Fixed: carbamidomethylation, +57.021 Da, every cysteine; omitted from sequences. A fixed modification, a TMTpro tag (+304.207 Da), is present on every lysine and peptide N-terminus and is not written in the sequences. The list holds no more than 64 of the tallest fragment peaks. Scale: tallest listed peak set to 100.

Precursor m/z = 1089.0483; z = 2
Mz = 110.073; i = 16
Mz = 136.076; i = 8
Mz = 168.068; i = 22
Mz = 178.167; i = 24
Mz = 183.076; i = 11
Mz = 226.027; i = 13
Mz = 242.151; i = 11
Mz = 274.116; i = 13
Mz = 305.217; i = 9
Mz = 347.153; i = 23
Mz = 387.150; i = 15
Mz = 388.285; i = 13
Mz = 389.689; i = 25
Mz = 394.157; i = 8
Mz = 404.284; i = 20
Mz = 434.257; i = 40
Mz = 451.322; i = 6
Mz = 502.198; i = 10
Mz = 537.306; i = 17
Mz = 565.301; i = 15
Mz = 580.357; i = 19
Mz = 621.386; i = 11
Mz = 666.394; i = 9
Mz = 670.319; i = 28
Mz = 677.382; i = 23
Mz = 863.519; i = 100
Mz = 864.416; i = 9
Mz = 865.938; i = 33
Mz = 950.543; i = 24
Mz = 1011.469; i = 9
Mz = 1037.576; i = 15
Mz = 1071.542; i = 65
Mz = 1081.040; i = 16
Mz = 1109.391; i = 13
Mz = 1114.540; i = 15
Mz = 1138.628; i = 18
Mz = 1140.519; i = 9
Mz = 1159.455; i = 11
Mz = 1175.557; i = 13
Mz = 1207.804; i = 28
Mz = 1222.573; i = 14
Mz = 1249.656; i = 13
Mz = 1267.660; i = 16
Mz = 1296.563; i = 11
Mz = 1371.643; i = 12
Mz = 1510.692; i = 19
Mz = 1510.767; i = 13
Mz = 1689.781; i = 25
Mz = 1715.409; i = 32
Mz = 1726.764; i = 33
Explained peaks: {"434.257": "b1", "451.322": "y1", "537.306": "a2", "565.301": "b2", "580.357": "y2", "863.519": "y5", "950.543": "y6", "1037.576": "y7", "1138.628": "y8", "1140.519": "b8", "1249.656": "y9-18", "1267.660": "y9", "1296.563": "b10-18", "1510.692": "b12", "1726.764": "b14"}
Leading candidate: EMSGSNETSSPVSEK
Certainty: 0.99
PTMs: only the fixed ones | Calculated mass: 2176.0815 Da | Precursor error: +0.3 ppm | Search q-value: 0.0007 | Protein match: SRC kinase signaling inhibitor 1 (SRCIN1, Q9C0H9) | Organism: Homo sapiens | Measured neutral mass: 2176.082 Da

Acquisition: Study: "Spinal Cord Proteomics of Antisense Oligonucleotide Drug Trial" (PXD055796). Taxon: Homo sapiens. Sample conditions: run type: fraction series; material: spinal cord tissue; extract: high-pH reversed-phase peptide fraction; fraction: 49. Peptides were produced with trypsin as the protease. Run on Orbitrap Astral, fragmented with HCD.